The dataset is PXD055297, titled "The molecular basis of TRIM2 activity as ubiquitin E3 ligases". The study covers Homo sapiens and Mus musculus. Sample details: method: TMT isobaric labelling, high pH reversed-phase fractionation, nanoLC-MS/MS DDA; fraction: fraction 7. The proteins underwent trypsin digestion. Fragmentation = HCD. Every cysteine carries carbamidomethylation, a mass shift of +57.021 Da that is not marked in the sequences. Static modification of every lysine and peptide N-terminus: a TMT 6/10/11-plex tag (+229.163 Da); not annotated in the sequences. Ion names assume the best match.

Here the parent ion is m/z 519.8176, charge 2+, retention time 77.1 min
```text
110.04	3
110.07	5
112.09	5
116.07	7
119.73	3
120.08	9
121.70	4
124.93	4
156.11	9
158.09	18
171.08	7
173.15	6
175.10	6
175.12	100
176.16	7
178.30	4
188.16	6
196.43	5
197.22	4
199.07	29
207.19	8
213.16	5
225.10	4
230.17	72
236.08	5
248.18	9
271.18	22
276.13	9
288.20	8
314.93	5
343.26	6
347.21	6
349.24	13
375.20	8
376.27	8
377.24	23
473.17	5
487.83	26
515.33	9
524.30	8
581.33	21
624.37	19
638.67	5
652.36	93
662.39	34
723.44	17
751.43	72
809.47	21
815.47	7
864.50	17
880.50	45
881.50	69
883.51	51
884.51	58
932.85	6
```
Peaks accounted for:
m/z 112.09: imm(R-NH3)
m/z 120.08: imm(F)
m/z 158.09: y1-NH3
m/z 175.12: y1
m/z 213.16: int. VL
m/z 230.17: cleaved tag
m/z 271.18: y2-NH3
m/z 276.13: int. FGA
m/z 288.20: y2
m/z 349.24: a1
m/z 375.20: int. FGAV
m/z 377.24: b1
m/z 515.33: y5
m/z 524.30: b2
m/z 581.33: b3
m/z 624.37: a4
m/z 652.36: b4
m/z 662.39: y6
m/z 723.44: a5
m/z 751.43: b5
Possible sequences:
1. FFGAVLR | 0.95
Formula: C48[13C]4H80N11[15N]O10
Precursor error: -1.8 ppm
Share of listed intensity explained: 55%
Protein match: Prolyl 3-hydroxylase 1 (P3h1, Q3V1T4)
Protein positions: 112-118
Protein's organism: Mus musculus
Measured neutral mass: 1037.621 Da